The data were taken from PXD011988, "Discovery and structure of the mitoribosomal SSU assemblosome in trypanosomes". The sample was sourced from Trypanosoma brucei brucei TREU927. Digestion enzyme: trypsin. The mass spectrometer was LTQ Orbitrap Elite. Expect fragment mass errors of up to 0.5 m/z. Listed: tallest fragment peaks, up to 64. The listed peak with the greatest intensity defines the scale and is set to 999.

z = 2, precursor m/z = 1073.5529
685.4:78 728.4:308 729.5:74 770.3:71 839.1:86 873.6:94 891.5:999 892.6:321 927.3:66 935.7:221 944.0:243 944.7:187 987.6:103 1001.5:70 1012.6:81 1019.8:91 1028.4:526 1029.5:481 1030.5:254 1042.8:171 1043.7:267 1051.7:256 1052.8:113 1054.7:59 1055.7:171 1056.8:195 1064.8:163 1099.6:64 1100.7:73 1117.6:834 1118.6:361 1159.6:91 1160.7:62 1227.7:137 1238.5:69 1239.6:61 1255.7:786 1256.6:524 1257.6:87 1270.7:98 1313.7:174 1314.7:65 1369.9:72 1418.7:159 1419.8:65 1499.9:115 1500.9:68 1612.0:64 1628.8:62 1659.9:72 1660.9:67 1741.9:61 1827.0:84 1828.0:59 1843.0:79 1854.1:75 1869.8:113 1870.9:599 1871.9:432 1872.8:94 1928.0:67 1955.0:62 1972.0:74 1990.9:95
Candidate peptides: {"MKPLC[+57.0215]WGRPEYPLLETR": "99%"}
Molecular formula: C97H152N26O25S2
Monoisotopic mass: 2145.0863 Da
Precursor mass error: +2.3 ppm
Bonds covered: 9 of 16
Protein's organism: Trypanosoma brucei
Precursor neutral mass: 2145.091 Da
Order taken from the database: M1-K2, P3-L4, C5-R8, P9-E10, P12-L13
Peaks accounted for: y6 = 728.4, y6 isotope = 729.5, y13^2 = 839.1, b7 or y7-H2O = 873.6, y7 = 891.5, y7 isotope = 892.6, y15^2 = 944.0, a8 = 1001.5, b8-NH3 = 1012.6, precursor-H2O^2 = 1064.8, y9-H2O = 1099.6, y9-NH3 = 1100.7, y9 = 1117.6, y9 isotope = 1118.6, a10 = 1227.7, b10-NH3 = 1238.5, b10-NH3 isotope = 1239.6, b10 = 1255.7, b10 isotope = 1256.6, y11-NH3 = 1313.7, y11-NH3 isotope = 1314.7, b11 = 1418.7, b11 isotope = 1419.8, b13 = 1628.8, y13-NH3 = 1659.9, y13-NH3 isotope = 1660.9, b14 = 1741.9, a15 = 1843.0, b15 = 1870.9, b15 isotope = 1871.9, b16-NH3 = 1955.0, b16 = 1972.0